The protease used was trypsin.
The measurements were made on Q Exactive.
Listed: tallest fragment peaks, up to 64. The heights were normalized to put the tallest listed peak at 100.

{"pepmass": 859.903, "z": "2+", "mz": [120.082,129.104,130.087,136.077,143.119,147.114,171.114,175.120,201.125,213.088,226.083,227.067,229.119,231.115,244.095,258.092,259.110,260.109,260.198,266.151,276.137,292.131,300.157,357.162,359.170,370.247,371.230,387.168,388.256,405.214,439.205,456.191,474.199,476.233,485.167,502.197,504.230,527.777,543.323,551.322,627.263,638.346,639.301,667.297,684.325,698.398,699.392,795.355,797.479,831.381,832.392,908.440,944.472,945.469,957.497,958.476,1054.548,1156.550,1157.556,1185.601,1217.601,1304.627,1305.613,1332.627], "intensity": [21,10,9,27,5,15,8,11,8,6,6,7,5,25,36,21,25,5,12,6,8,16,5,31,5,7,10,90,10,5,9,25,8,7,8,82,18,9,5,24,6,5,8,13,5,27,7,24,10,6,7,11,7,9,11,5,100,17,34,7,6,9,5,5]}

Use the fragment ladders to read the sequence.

Precursor m/z = 859.903, charge = 2+, neutral mass = 1717.791 Da.

y ladder from the C-terminus, baseline water + proton = 19.018:
y1 147.114: +128.096 = K
y2 260.198: +113.084 = L/I
y3 388.256: +128.058 = Q
y4 551.322: +163.066 = Y
y5 698.398: +147.076 = F
y7 957.497: +259.099 = a mass that would fit C(+57.02) + V, or M + Q
y8 1054.548: +97.051 = P
y9 1217.601: +163.053 = Y
y10 1332.627: +115.026 = D
Interval from the last y ion to the full peptide (MH+): 386.17 = an open gap

From the N-terminus, the b series, with one proton (1.007) as its origin:
b2 259.110: +258.103 = a gap consistent with E + E
b3 387.168: +128.058 = Q
b4 502.197: +115.029 = D

From these steps alone: [gap 258.103]QDYP[gap 259.099]FYQLK. Mass does not tell L from I, so L stands for either.

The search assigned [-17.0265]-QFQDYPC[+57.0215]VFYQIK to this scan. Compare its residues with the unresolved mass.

[-17.0265]-QF weighs 258.100, for the gap of 258.103.
C[+57.0215]V weighs 259.099, for the gap of 259.099.
Its calculated mass is 1717.781 Da, and the precursor gives 1717.791.

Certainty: 0.99
Marked peaks:
  120.08 immonium F
  129.10 y1-H2O+
  130.09 y1-NH3+
  136.08 immonium Y
  147.11 y1+
  231.12 a2+
  244.10 internal-QD
  258.09 internal-PC[+57.0215]
  259.11 b2+
  260.11 internal-C[+57.0215]V
  260.20 y2+
  276.14 internal-FQ
  292.13 internal-YQ
  357.16 internal-PC[+57.0215]V
  359.17 a3+
  370.25 y3-H2O+
  371.23 y3-NH3+
  387.17 b3+
  388.26 y3+
  405.21 internal-YQI
  474.20 a4+
  485.17 b4-NH3+
  502.20 b4+
  504.23 internal-PC[+57.0215]VF
  527.78 y8++
  551.32 y4+
  667.30 internal-PC[+57.0215]VFY
  698.40 y5+
  795.36 internal-PC[+57.0215]VFYQ
  957.50 y7+
  1054.55 y8+
  1217.60 y9+
  1332.63 y10+